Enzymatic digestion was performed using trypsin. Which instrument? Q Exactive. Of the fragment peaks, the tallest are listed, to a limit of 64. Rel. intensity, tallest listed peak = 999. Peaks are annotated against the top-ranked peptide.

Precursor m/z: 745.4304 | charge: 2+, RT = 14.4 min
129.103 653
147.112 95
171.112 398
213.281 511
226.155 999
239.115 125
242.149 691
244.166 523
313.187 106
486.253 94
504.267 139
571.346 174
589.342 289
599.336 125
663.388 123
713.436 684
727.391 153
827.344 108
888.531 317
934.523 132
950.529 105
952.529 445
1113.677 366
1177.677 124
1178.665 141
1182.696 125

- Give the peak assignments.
  y1 147.112, y2 244.166, y9 952.529, y11 1177.677, y11^2+ 589.342, b2 171.112, b3 242.149, b4 313.187, y1-H2O 129.103, y2-H2O 226.155, y9-CH4SO 888.531, y11-CH4SO 1113.677, b13-CH4SO 1182.696, prec-CH4SO^2+ 713.436

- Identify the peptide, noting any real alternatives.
  VAAAPKPKPAPAM[Oxidation]PK
Probability correct: 99%